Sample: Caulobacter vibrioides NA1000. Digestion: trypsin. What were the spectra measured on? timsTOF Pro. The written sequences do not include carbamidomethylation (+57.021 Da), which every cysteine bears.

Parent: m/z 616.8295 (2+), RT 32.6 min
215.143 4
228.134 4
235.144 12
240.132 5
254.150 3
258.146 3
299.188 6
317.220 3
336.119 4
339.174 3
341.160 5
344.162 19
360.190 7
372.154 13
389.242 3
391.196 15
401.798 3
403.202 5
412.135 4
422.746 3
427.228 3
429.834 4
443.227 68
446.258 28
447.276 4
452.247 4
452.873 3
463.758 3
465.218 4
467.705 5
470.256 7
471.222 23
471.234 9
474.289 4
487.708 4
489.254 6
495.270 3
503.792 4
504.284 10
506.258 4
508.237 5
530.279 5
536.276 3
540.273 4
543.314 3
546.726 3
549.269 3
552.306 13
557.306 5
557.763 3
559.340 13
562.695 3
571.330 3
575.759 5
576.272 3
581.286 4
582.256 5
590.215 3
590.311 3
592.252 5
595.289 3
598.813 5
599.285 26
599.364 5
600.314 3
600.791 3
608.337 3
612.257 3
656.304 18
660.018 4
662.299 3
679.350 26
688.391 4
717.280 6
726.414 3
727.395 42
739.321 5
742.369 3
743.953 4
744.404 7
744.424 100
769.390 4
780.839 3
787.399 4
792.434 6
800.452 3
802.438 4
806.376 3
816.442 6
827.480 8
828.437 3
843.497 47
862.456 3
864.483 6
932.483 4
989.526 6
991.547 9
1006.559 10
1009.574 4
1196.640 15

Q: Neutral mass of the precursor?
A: 1231.644 Da, i.e. (m/z − 1.00728) × 2.

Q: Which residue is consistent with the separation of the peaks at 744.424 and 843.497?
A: The peaks are 99.073 apart, matching valine (V) with residue mass 99.068.

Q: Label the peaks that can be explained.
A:
y3+ +LEK	389.242
y4+ +G	446.258
y5+ +L	559.340
y7+ +QG	744.424
y8+ +V	843.497
y9+ +Y	1006.559
y9++	503.792
y10++ +P	552.306
b7+	787.399
y2-H2O+	258.146
y7-H2O+	726.414
y7-NH3+	727.395
y9-NH3+	989.526
y9-NH3++	495.270
b3-H2O+	372.154
b4-H2O+	471.222
b5-H2O+	599.285
b6-H2O+	656.304
b7-H2O+	769.390
int. VQ	228.134
int. PYV	360.190
int. YVQ	391.196

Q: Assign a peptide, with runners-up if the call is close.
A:
1) EPYVQGLGLEK - 99%